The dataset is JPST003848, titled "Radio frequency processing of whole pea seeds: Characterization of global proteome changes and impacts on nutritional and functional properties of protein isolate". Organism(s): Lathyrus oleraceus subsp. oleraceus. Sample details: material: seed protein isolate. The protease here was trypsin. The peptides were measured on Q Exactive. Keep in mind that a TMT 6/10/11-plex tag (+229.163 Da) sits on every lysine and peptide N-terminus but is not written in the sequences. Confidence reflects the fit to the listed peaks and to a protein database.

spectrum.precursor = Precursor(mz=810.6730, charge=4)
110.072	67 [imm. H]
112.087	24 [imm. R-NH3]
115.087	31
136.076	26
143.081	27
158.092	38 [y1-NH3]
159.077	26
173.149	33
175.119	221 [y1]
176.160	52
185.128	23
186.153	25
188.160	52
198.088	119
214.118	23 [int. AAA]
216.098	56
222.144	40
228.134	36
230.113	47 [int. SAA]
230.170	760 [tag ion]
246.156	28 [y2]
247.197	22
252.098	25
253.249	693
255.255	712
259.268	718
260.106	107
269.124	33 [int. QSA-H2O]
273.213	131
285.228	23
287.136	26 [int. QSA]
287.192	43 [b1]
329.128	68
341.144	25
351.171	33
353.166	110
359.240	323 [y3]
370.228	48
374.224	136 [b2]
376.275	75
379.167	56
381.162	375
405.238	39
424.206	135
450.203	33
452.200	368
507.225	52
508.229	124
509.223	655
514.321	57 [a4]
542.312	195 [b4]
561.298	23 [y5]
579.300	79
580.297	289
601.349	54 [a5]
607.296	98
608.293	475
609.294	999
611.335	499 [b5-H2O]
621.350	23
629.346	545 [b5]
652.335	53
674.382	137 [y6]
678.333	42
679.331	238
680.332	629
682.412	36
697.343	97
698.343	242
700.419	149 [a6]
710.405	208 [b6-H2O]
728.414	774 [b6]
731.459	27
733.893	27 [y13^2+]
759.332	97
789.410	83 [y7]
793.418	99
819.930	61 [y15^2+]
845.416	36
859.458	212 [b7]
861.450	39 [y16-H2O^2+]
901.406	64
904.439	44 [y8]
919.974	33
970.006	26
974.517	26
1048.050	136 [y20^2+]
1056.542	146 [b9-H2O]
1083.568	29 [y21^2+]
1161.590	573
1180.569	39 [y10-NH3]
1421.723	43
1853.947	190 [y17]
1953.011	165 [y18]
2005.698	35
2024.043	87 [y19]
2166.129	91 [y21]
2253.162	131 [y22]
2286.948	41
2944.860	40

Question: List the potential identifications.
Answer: GSPASVMQSAAAVNTATGLVHRDDISDIAR
Confidence: confident
Not ruled out: n/a